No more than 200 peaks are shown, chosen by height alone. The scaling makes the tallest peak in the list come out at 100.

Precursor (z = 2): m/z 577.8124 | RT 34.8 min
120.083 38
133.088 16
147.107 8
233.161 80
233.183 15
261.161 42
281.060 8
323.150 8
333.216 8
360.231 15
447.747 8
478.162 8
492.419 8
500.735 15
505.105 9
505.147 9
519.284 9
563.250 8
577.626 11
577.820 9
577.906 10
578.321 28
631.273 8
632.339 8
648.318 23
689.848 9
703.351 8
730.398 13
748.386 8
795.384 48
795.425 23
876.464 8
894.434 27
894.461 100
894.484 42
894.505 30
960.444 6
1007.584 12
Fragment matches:
m/z 147.107: y1
m/z 333.216: y3
m/z 519.284: y4
m/z 648.318: y5
m/z 795.384: y6
m/z 894.461: y7
m/z 447.747: y7^2+
m/z 1007.584: y8
m/z 261.161: b2
m/z 360.231: b3
m/z 876.464: y7-18
m/z 233.161: a2
m/z 577.820: prec^2+
m/z 120.083: imm(F)
Call: FIVFEWSVK
Match probability: 99%
Also possible: none in contention
Mods: none
Calculated monoisotopic mass: 1153.6172 Da
Precursor mass error: -6.0 ppm
Backbone bonds with an ion: 7 of 8
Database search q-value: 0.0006
Source protein: UBA domain-containing protein (T265_13348, A0A074ZQ66)
Residues: 17-25
Protein's organism: Opisthorchis viverrini
Order not shown by the fragments: S7-V8

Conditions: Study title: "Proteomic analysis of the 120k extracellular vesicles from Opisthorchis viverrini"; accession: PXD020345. The sample was prepared from Opisthorchis viverrini. Recorded for this sample: material: 120k extracellular vesicles from adult worm excretory/secretory products; medium: RPMI 1640 with 1% glucose; extract: intravesicular cargo proteins (sonication release); fraction: gel slice 4. Proteins were cut into peptides with trypsin. The peptides were measured on TripleTOF 6600.